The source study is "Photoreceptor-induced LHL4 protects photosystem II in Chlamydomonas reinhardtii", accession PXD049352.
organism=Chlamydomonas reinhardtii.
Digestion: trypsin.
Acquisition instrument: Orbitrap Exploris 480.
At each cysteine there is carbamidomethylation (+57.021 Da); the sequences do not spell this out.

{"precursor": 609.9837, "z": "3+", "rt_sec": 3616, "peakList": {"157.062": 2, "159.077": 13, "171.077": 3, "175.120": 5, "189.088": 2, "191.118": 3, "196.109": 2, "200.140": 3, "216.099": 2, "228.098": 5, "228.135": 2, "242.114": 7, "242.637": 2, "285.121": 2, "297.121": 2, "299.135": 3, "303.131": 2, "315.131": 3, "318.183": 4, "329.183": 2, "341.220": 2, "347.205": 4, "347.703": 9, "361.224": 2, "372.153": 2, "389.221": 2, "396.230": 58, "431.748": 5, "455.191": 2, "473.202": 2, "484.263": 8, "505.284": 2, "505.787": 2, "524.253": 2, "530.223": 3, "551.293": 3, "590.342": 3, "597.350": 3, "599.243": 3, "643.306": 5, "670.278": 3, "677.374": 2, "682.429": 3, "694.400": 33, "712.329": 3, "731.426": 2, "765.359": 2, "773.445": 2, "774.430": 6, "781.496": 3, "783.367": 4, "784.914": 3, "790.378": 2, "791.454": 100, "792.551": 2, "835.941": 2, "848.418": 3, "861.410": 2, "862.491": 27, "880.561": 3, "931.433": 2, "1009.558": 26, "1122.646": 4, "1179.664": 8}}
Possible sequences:
  ASTGSSSAGLFAPPLHTAR (99%)
PTMs: none; Chemical formula: C79H126N24O26; Precursor error: +1.0 ppm; Bond coverage: 12 of 18; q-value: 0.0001; Protein match: EamA domain-containing protein (CHLRE_08g372300v5, A0A2K3DHB2); Residues: 372-390; Taxon: Chlamydomonas reinhardtii; Neutral mass: 1826.929 Da
Fragment ions: 159.077 b2, 171.077 int ST-H2O, 175.120 y1, 189.088 int ST, 216.099 int SAG, 242.114 b3-H2O, 242.637 y4^2+, 299.135 b4-H2O, 303.131 int SSAG, 318.183 int GLF, 329.183 int SAGL, 347.205 y3, 347.703 y6^2+, 389.221 int AGLF, 396.230 y7^2+, 431.748 y8^2+, 473.202 b6-H2O, 484.263 y4, 505.284 y9^2+, 505.787 y9^2+ M+1, 590.342 y11^2+, 597.350 y5, 677.374 y6-NH3, 694.400 y6, 773.445 y7-H2O, 774.430 y7-NH3, 784.914 y16^2+, 791.454 y7, 862.491 y8, 1009.558 y9, 1122.646 y10, 1179.664 y11